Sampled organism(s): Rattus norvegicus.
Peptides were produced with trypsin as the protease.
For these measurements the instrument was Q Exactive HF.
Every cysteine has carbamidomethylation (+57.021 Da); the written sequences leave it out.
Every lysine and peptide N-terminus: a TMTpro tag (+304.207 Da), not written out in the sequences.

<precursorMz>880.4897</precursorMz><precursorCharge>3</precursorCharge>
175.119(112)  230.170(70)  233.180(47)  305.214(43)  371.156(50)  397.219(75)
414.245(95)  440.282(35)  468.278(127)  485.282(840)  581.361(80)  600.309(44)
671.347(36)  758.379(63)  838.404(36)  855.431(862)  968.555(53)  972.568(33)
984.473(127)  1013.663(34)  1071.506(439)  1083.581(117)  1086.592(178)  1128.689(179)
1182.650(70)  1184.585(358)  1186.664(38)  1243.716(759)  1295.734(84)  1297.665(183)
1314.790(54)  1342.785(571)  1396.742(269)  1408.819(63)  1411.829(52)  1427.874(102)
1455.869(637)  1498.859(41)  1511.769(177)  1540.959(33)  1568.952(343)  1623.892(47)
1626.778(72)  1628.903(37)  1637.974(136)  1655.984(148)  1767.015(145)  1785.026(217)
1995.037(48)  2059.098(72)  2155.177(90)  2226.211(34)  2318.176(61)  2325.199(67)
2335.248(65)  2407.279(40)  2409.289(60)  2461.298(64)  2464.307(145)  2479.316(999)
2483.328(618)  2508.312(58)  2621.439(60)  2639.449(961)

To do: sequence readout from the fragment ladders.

With a charge of 3+, the precursor at m/z 880.4897 amounts to 2638.447 Da as a neutral molecule.

In the y series, reading runs from the C-terminus and begins at water plus a proton (19.018):
y1 175.119: +156.101 = R
y(n) 414.245: +239.126 = a gap of unknown composition
y(n) 485.282: +71.037 = A
y(n) 600.309: +115.027 = D
y(n) 671.347: +71.038 = A
y(n) 758.379: +87.032 = S
y(n) 855.431: +97.052 = P
y(n) 984.473: +129.042 = E
y(n) 1071.506: +87.033 = S
y(n) 1184.585: +113.079 = L/I
y(n) 1297.665: +113.080 = L/I
y(n) 1396.742: +99.077 = V
y(n) 1511.769: +115.027 = D
y(n) 2059.098: +547.329 = a gap consistent with D + K(+304.21)
Mass difference, last y ion to MH+: 580.36 = a gap consistent with L/I + Y, after taking off the terminal +304.21

b-ion series, N-terminus onward, starting at 1.007 (a proton):
b1 468.278: +467.271 = Y with the terminal +304.21
b2 581.361: +113.083 = L/I
b3 1013.663: +432.302 = K(+304.21)
b4 1128.689: +115.026 = D
b5 1243.716: +115.027 = D
b6 1342.785: +99.069 = V
b7 1455.869: +113.084 = L/I
b8 1568.952: +113.083 = L/I
b9 1655.984: +87.032 = S
b10 1785.026: +129.042 = E
b(n) 2155.177: +370.151 = a gap of unknown composition
b(n) 2226.211: +71.034 = A

Reading, N- to C-terminus: YLKDDVLLSEPSADA{239.126}R (unresolved stretches are given as masses). Any L could be I.

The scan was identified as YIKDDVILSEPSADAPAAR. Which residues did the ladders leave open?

Gap 239.126 -> PAA (239.127)
Calculated mass 2638.446 Da; observed 2638.447 Da.

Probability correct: 99%
Marked peaks: 175.119 is y(1) | 305.214 is whole tag | 371.156 is PSAD internal | 397.219 is y(4)-NH3 | 414.245 is y(4) | 440.282 is a(1) | 468.278 is b(1) | 485.282 is y(5) | 581.361 is b(2) | 600.309 is y(6) | 671.347 is y(7) | 758.379 is y(8) | 838.404 is y(9)-NH3 | 855.431 is y(9) | 984.473 is y(10) | 1013.663 is b(3) | 1071.506 is y(11) | 1086.592 is y(18)++ | 1128.689 is b(4) | 1184.585 is y(12) | 1243.716 is b(5) | 1297.665 is y(13) | 1314.790 is a(6) | 1342.785 is b(6) | 1396.742 is y(14) | 1427.874 is a(7) | 1455.869 is b(7) | 1511.769 is y(15) | 1540.959 is a(8) | 1568.952 is b(8) | 1637.974 is b(9)-H2O | 1655.984 is b(9) | 1767.015 is b(10)-H2O | 1785.026 is b(10) | 2059.098 is y(17) | 2155.177 is b(14) | 2226.211 is b(15) | 2639.449 is precursor